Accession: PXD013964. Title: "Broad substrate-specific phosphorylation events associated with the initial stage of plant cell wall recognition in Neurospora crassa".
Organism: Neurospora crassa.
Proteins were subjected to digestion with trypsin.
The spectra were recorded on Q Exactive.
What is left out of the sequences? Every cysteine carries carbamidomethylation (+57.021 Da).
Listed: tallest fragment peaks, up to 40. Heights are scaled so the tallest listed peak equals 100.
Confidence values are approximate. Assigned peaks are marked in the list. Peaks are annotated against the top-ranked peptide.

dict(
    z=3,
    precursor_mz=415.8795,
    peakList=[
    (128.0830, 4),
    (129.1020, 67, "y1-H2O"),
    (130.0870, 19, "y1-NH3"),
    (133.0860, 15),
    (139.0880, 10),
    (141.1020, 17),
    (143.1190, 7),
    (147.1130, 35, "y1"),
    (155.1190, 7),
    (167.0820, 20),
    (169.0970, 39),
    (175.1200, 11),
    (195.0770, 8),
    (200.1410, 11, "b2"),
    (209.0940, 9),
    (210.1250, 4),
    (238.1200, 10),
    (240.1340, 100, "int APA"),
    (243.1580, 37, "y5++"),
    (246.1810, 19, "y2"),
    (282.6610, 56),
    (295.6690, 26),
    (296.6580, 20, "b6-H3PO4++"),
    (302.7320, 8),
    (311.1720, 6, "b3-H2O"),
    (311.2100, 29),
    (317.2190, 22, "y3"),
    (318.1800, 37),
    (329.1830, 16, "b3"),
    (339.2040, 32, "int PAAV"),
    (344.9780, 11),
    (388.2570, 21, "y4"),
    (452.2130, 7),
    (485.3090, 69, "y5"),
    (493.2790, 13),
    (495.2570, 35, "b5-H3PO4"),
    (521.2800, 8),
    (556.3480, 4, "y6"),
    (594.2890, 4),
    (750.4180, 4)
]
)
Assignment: AKEPS[Phospho]PAPAAVK
Assignment confidence: near certain, 99%
Could also be: none close
Modifications: phosphorylation on S5; Chemical formula: C52H89N14O19P; Monoisotopic mass: 1244.6166 Da; Precursor mass error: +0.1 ppm; Share of listed intensity explained: 58%; Neutral mass: 1244.617 Da; Order not shown by the fragments: A1-K2, P4-P6